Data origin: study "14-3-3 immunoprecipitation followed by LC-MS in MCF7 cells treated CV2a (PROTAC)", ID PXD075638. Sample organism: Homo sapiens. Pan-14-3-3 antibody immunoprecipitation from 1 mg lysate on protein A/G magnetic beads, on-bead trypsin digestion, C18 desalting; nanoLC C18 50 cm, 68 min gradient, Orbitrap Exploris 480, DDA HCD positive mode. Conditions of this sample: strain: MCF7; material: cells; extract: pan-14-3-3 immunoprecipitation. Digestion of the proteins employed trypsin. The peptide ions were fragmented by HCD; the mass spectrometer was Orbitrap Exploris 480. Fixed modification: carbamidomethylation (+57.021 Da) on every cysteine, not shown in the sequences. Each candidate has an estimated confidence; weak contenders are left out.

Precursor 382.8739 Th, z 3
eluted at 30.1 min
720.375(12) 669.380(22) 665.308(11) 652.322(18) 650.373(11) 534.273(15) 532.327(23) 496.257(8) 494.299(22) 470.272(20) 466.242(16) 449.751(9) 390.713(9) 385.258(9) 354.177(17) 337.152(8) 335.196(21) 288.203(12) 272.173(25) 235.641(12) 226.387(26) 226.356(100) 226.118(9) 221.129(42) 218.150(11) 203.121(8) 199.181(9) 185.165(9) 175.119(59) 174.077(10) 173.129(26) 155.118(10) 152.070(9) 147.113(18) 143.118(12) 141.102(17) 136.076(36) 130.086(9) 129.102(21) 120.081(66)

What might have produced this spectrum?
TFTQHFIPR (secure)

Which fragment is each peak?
{"immonium F": 120.081, "y1": 175.119, "a2": 221.129, "y2": 272.173, "y5²⁺": 335.196, "y3": 385.258, "y6-NH3²⁺": 390.713, "y7²⁺": 449.751, "y4": 532.327, "y5": 669.380}

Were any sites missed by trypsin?
No site was missed.

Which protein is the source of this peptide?
Calcium-binding and coiled-coil domain-containing protein 2 (CALCOCO2, Q13137), residues 43 to 51.

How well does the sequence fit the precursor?
Theory gives m/z 382.8733; the error is then +1.5 ppm.